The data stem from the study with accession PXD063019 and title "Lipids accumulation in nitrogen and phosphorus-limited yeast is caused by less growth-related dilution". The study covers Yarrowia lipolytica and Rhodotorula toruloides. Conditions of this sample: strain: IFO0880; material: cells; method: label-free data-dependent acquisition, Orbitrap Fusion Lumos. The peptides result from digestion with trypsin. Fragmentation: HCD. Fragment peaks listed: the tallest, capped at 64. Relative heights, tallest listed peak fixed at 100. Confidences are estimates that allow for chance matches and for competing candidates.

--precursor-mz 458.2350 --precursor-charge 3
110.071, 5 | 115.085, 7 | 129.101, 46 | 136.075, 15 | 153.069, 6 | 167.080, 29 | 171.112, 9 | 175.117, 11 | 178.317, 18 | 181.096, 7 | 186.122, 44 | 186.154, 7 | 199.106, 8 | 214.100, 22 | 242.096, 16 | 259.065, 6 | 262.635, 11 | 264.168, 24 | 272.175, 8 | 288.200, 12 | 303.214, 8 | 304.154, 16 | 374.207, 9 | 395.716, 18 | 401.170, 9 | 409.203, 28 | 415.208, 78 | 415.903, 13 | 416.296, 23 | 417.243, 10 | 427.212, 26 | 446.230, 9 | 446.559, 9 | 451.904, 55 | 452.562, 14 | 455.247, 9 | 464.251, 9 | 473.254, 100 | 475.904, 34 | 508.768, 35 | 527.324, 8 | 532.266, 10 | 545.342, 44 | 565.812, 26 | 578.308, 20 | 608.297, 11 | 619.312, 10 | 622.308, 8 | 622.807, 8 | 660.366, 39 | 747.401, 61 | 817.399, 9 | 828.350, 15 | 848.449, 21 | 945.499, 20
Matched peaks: 129.101 y1-H2O | 264.168 y4-H2O^2+ | 303.214 y2 | 374.207 y6^2+ | 401.170 internal PTSD | 416.296 y3 | 452.562 prec-NH3^3+ | 464.251 y8-H2O^2+ | 473.254 y8^2+ | 527.324 y4-H2O | 545.342 y4 | 565.812 y10^2+ | 660.366 y5 | 747.401 y6 | 828.350 b8 | 848.449 y7 | 945.499 y8
Putative peptide: [-17.0265]-QMGKPTSDELRK (prob. 99%)
Mods: cyclisation to pyroglutamate on the N-terminus
Elemental formula: C57H97N17O20S
Monoisotopic mass: 1371.6816 Da
Precursor mass error: +1.1 ppm
Matched intensity: 42%
Bond coverage: 8 of 11
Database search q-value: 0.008
Precursor neutral mass: 1371.683 Da